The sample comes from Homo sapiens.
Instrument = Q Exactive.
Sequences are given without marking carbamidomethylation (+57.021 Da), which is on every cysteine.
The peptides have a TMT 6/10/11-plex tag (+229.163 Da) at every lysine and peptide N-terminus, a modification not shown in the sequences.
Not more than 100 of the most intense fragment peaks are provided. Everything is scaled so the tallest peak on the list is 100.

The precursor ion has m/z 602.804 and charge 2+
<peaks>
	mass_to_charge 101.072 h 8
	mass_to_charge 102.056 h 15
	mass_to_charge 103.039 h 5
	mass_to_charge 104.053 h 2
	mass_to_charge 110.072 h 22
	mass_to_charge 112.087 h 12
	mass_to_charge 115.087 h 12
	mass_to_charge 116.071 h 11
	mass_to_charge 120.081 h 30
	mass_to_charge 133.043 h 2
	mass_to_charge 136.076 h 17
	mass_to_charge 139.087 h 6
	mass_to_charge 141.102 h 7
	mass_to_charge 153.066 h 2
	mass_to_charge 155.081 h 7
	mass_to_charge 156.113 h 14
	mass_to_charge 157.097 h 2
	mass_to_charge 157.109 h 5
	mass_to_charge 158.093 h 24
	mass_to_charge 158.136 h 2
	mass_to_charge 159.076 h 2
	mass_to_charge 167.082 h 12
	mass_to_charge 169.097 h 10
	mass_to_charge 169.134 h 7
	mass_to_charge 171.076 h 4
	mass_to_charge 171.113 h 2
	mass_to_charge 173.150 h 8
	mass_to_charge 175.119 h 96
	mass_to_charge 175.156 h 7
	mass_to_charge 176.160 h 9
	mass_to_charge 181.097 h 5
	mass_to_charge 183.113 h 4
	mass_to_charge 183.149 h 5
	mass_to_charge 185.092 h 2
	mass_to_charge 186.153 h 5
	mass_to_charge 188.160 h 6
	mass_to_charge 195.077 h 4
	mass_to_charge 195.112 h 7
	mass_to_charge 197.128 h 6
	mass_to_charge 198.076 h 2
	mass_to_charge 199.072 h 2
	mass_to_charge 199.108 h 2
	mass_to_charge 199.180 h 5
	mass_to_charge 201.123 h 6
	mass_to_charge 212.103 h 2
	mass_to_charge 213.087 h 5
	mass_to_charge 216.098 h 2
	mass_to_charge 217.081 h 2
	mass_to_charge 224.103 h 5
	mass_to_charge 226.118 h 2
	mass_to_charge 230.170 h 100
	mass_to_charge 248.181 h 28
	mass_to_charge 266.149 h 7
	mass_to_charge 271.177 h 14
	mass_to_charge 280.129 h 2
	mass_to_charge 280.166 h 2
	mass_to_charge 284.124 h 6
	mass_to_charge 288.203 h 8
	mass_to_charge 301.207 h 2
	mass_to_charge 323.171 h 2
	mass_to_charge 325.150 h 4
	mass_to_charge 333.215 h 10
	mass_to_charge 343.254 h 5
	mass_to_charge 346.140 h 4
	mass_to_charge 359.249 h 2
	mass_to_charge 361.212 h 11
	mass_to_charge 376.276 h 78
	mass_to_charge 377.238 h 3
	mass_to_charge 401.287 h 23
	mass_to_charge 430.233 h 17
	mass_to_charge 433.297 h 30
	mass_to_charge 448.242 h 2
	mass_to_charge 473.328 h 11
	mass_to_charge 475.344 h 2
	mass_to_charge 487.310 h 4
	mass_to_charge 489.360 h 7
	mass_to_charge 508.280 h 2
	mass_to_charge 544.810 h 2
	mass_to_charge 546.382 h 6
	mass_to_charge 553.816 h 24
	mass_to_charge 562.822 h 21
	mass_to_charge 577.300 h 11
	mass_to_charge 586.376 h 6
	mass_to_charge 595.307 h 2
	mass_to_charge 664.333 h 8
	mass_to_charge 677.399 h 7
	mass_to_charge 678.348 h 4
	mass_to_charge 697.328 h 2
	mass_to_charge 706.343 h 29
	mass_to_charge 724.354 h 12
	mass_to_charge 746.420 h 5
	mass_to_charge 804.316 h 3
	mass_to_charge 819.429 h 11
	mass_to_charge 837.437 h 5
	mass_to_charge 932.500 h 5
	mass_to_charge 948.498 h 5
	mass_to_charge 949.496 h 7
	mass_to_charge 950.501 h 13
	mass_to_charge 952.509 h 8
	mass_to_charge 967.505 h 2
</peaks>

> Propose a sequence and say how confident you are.
MS[Phospho]FEILR [0.99]

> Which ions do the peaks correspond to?
imm(E) 102.056 | imm(M) 104.053 | imm(R-NH3) 112.087 | imm(F) 120.081 | y1-H2O 157.109 | y1-NH3 158.093 | y1 175.119 | intact tag 230.170 | y2-NH3 271.177 | y2 288.203 | a1 333.215 | b1 361.212 | y3 401.287 | b2-H3PO4 430.233 | precursor-H3PO4^2+ 553.816 | b3-H3PO4 577.300 | y5 677.399 | b4-H3PO4 706.343 | y6-H3PO4 746.420 | b4 804.316 | b5-H3PO4 819.429

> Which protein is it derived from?
Separin (ESPL1, Q14674), residues 1500 to 1506.

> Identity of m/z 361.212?
The ion at m/z 361.212 is b1, corresponding to the first residue (M), charge 1+.

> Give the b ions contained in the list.
b1 and b4.

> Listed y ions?
y1, y2, y3 and y5.